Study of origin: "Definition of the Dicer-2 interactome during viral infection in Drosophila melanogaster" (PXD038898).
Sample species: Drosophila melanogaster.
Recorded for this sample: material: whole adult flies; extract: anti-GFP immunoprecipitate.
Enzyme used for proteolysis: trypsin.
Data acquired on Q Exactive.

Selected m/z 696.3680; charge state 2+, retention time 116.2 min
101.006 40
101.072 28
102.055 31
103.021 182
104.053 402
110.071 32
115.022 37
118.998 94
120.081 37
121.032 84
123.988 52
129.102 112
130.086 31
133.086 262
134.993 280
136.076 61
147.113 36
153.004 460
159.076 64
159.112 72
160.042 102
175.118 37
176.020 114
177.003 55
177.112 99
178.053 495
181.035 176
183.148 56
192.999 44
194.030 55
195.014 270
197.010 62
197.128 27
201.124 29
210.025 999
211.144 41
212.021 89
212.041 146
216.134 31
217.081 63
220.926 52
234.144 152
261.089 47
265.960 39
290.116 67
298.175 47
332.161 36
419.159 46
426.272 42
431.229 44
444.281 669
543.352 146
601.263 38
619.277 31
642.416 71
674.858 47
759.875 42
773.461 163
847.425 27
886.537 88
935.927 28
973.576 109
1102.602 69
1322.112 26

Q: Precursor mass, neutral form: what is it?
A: The value is 1390.721 Da, the product of (m/z − 1.00728) and 2.

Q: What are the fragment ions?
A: 147.113 is y1 | 234.144 is y2 | 444.281 is y4 | 543.352 is y5 | 642.416 is y6 | 773.461 is y7 | 886.537 is y8 | 973.576 is y9 | 1102.602 is y10 | 159.076 is b2 | 290.116 is b3 | 419.159 is b4 | 619.277 is b6 | 129.102 is y1-H2O | 130.086 is y1-NH3 | 216.134 is y2-H2O | 426.272 is y4-H2O | 601.263 is b6-H2O | 298.175 is int(PIS) | 332.161 is int(SLM) | 431.229 is int(SLMV) | 102.055 is immonium E | 104.053 is immonium M

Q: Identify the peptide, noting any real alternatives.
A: {"TGMESLMVVPISK": "confident, 99%"}

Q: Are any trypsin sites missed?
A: Zero missed sites.

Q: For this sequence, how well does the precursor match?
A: Calc. m/z 696.3673, error +1.0 ppm.

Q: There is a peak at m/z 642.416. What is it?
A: The peak at m/z 642.416 is y6: the last 6 residues (VVPISK), charge 1+.